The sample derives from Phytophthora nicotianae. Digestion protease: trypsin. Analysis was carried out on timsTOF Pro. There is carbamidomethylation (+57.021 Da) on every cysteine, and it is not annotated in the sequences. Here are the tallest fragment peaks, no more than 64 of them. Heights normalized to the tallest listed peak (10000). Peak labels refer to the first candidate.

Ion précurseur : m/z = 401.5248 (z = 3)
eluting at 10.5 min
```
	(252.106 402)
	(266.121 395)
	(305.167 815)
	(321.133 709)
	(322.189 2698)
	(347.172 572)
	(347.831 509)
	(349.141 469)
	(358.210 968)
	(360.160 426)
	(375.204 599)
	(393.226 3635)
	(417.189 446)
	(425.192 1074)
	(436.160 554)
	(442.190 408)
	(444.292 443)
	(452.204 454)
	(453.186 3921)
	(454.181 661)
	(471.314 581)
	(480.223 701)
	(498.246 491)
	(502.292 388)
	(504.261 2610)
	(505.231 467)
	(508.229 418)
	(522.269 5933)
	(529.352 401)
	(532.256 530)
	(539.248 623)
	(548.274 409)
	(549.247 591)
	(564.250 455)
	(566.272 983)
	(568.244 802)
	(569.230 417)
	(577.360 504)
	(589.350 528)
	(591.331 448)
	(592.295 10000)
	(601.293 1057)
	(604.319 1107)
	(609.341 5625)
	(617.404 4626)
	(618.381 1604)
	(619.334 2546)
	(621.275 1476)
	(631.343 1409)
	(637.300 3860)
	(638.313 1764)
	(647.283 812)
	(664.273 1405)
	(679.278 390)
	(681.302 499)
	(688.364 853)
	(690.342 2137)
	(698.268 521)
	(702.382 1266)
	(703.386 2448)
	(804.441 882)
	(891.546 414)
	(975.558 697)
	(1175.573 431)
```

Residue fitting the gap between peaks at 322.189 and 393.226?
The spacing comes out at 71.037. That corresponds to alanine (A), residue mass 71.037.

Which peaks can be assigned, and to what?
y2 +FR (322.19); y3 +A (393.23); y4 +E (522.27); y5 +D (637.30); b4 (453.19); b5 +I (566.27); b6 +D (681.30); y4-H2O (504.26); b3-H2O (321.13); b4-NH3 (436.16); b5-NH3 (549.25); b6-NH3 (664.27); a4 (425.19); int HNID (480.22)

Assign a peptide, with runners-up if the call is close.
SNHNIDEAFR
Confidence: firm, 99%
Not ruled out: -

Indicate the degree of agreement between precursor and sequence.
The theoretical m/z is 401.5231, which gives an error of +4.1 ppm.